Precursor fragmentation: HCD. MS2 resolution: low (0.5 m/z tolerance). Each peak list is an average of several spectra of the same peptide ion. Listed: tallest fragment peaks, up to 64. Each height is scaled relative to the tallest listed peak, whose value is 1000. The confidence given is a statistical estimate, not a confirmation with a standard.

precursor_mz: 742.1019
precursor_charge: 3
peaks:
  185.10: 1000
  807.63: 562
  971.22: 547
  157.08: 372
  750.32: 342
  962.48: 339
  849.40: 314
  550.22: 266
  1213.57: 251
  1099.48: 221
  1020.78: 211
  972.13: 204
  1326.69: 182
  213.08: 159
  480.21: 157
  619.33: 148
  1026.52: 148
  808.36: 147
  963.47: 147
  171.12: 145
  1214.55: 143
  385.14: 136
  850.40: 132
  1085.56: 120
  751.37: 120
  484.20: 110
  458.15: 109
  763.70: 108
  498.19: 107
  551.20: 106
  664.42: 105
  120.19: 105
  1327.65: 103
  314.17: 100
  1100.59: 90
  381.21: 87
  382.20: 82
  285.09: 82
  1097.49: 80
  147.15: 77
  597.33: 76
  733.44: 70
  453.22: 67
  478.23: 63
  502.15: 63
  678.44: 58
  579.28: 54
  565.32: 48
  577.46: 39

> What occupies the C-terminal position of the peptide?
Lysine, symbol K.

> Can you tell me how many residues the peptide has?
The peptide is 22 residues long.

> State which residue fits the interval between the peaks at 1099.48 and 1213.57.
The interval measures 114.09 and matches asparagine (N), residue mass 114.04.

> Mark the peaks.
m/z 147.15: y1
m/z 550.22: y6
m/z 750.32: y8
m/z 849.40: y9
m/z 962.48: y10
m/z 1099.48: y11
m/z 1213.57: y12
m/z 1326.69: y13
m/z 763.70: y15^2+
m/z 807.63: y16^2+
m/z 971.22: y19^2+
m/z 1020.78: y20^2+
m/z 185.10: b2
m/z 498.19: b5
m/z 733.44: y8-NH3
m/z 480.21: b5-H2O
m/z 157.08: a2
m/z 551.20: y6 M+1
m/z 751.37: y8 M+1
m/z 850.40: y9 M+1
m/z 963.47: y10 M+1
m/z 1100.59: y11 M+1
m/z 1214.55: y12 M+1
m/z 1327.65: y13 M+1

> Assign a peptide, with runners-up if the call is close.
LAVLTLSTVINHLVSLSTGGTK
Certainty: confident
Alternative assignments: none

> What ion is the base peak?
Peak at m/z 185.10, assigned b2: the first 2 residues (LA), charge 1+.